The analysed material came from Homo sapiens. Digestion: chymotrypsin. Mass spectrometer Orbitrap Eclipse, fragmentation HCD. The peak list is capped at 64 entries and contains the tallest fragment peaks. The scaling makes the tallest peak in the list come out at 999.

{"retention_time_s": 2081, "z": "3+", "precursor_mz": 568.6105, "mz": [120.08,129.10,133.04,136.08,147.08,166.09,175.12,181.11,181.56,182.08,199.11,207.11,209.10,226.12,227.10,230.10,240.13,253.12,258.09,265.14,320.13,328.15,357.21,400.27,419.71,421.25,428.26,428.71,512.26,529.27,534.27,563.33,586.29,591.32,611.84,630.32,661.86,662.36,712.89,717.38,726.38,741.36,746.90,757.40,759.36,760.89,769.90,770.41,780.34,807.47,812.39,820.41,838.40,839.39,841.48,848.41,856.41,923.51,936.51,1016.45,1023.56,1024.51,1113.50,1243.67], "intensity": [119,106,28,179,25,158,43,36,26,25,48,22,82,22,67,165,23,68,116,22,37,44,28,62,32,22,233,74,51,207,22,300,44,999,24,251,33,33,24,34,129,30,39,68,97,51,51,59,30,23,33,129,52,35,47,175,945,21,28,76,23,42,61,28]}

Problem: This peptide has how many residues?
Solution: 14 amino acid residues.

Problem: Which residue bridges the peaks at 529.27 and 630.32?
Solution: The interval measures 101.05 and matches threonine (T), residue mass 101.05.

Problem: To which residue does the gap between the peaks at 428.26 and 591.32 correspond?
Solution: Measured gap 163.06 versus residue mass 163.06: a match to tyrosine (Y).

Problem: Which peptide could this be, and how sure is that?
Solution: RASLYPC(cam)PETPQER - 0.99

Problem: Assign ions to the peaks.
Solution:
y1	175.12
y4	529.27
y4(2+)	265.14
y5	630.32
y6	759.36
y7	856.41
y7(2+)	428.71
y8	1016.45
y9	1113.50
b4	428.26
b5	591.32
b7	848.41
y7-H2O	838.40
y7-NH3	839.39
y7-H2O(2+)	419.71
a4	400.27
a5	563.33
a7	820.41
int TP	199.11
int PQ	226.12
int PE	227.10
int PC(cam)-CO	230.10
int PC(cam)	258.09
int PET	328.15
Imm-C(cam)	133.04
Imm-Y	136.08

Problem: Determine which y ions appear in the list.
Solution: y1, y4, y5, y6, y7, y8 and y9.